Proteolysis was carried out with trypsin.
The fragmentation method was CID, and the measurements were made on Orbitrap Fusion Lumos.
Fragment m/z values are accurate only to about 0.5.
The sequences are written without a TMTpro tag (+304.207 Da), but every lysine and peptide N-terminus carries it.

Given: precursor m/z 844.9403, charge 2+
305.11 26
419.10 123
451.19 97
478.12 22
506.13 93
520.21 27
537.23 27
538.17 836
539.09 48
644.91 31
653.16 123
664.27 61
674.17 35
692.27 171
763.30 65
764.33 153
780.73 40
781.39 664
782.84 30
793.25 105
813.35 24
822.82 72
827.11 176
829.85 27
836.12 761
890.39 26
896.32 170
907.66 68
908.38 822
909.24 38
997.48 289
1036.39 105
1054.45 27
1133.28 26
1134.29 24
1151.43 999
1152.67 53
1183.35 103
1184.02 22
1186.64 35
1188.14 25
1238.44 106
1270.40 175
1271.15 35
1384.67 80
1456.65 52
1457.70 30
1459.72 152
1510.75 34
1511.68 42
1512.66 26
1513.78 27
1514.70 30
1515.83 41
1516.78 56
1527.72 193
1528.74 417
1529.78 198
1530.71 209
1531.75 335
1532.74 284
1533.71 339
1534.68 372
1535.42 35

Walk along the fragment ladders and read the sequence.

The neutral mass calculated from the precursor m/z 844.9403 and charge 2+ is 1687.866 Da.

Starting from water plus a proton (19.018), the y series reads from the C-terminus:
y1 451.19: +432.17 = K(+304.21)
y2 538.17: +86.98 = S
y3 653.16: +114.99 = D
y4 781.39: +128.23 = Q
y5 896.32: +114.93 = D
y6 997.48: +101.16 = T
y7 1183.35: +185.87 = W
y8 1270.40: +87.05 = S
Mass difference, last y ion to MH+: 418.47 = N with the terminal +304.21

Start at 1.007 (a proton) and follow the b series from the N-terminus:
b1 419.10: +418.09 = N with the terminal +304.21
b2 506.13: +87.03 = S
b3 692.27: +186.14 = W
b4 793.25: +100.98 = T
b5 908.38: +115.13 = D
b6 1036.39: +128.01 = Q
b7 1151.43: +115.04 = D
b8 1238.44: +87.01 = S
Step from the final b ion to the whole peptide (MH+ - H2O): 432.42 = K(+304.21)

The matched peptide reads NSWTDQDSK and has a calculated mass of 1687.866 Da.

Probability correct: 0.99
Marked peaks:
ion	m/z
b1	419.10
y1	451.19
a2	478.12
b2	506.13
y2-H2O	520.21
y2	538.17
y2 13C	539.09
y3	653.16
a3	664.27
b3-H2O	674.17
b3	692.27
y4-H2O	763.30
y4-NH3	764.33
y4	781.39
b4	793.25
parent-H2O(2+)	836.12
b5-H2O	890.39
y5	896.32
b5	908.38
b5 13C	909.24
y6	997.48
b6	1036.39
b7-H2O	1133.28
b7	1151.43
y7	1183.35
b8	1238.44
y8	1270.40